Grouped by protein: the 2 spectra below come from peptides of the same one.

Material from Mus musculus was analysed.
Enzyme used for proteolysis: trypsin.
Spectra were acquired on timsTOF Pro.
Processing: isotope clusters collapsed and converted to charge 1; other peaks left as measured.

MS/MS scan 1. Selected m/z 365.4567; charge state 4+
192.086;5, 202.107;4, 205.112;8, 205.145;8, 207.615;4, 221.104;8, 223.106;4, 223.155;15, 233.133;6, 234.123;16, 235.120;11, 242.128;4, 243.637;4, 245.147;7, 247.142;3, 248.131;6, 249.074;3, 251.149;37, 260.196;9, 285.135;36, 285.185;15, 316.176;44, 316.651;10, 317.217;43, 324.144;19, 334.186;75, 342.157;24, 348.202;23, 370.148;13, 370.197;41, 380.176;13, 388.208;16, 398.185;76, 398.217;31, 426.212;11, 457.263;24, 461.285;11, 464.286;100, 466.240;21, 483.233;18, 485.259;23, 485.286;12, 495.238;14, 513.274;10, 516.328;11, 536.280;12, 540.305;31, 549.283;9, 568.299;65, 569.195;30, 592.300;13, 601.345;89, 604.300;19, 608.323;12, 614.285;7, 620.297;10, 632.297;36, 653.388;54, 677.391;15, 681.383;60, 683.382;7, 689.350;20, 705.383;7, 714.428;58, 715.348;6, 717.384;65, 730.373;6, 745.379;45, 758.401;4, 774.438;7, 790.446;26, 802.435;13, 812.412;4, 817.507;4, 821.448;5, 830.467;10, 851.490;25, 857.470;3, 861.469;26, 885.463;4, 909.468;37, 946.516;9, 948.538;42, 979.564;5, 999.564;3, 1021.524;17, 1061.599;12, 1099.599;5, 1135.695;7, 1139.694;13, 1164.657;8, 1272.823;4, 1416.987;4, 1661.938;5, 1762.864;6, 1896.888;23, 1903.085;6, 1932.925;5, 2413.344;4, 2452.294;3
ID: LHM(ox)LPHLHFGLK
Est. probability: 0.99
Peak assignments:
- y2+, 260.196
- y3+, 317.217
- y4+, 464.286
- y5+, 601.345
- y6+, 714.428
- y7+, 851.490
- y8+, 948.538
- b2+, 251.149
- b3+, 398.185
- b5+, 608.323
- b6+, 745.379
- b3-CH4SO+, 334.186
- b3-H2O+, 380.176
- b6-CH4SO+, 681.383
- a2+, 223.155
- a6+, 717.384
- internal HFG, 342.157
- internal LPH, 348.202
- internal HLH, 388.208
- internal LHF, 398.217
- internal LPHL, 461.285
- internal PHLH, 485.259
- internal HM(ox)LP, 495.238
- internal PHLHFG, 689.350

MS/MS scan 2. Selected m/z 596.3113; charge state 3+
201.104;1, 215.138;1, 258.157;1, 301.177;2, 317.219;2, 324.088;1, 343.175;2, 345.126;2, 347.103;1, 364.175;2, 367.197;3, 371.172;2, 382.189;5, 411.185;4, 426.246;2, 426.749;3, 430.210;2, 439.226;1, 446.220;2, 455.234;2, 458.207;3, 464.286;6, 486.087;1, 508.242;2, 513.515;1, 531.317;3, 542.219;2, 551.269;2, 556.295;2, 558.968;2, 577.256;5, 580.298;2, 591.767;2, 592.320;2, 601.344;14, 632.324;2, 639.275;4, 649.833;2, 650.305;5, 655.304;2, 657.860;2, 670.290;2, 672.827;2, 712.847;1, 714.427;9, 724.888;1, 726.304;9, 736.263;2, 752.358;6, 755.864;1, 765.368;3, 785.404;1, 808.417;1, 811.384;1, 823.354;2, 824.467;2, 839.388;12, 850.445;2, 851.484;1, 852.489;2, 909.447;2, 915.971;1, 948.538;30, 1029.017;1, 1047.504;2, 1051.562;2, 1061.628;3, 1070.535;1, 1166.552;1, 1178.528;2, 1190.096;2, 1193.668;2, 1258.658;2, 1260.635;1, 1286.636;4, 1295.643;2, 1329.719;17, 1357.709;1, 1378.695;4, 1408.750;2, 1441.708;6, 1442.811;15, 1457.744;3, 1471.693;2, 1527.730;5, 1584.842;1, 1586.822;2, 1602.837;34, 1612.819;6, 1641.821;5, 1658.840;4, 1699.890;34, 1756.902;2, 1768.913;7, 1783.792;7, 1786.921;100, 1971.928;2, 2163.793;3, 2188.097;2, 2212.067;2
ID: SPC(cam)LHMLPHLHFGLK
Est. probability: 0.99
Peak assignments:
- y3+, 317.219
- y4+, 464.286
- y5+, 601.344
- y5++, 301.177
- y6+, 714.427
- y7+, 851.484
- y7++, 426.246
- y8+, 948.538
- y9+, 1061.628
- y9++, 531.317
- y11+, 1329.719
- y12+, 1442.811
- y13+, 1602.837
- y14+, 1699.890
- y14++, 850.445
- b3+, 345.126
- b4+, 458.207
- b6+, 726.304
- b7+, 839.388
- b13+, 1527.730
- b5-H2O+, 577.256
- a4+, 430.210
- precursor+, 1786.921
- internal PC(cam)L, 371.172
- internal LHM, 382.189
- internal C(cam)LHM, 542.219
- internal PC(cam)LHM, 639.275
- internal PC(cam)LHML, 752.358

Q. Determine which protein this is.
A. Lysine--tRNA ligase (Kars1, Q99MN1).

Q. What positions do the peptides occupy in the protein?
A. SPCLHMLPHLHFGLK (205-219), LHMLPHLHFGLK (208-219).

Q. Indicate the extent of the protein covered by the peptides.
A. Of 595 residues, they cover 15 (3%).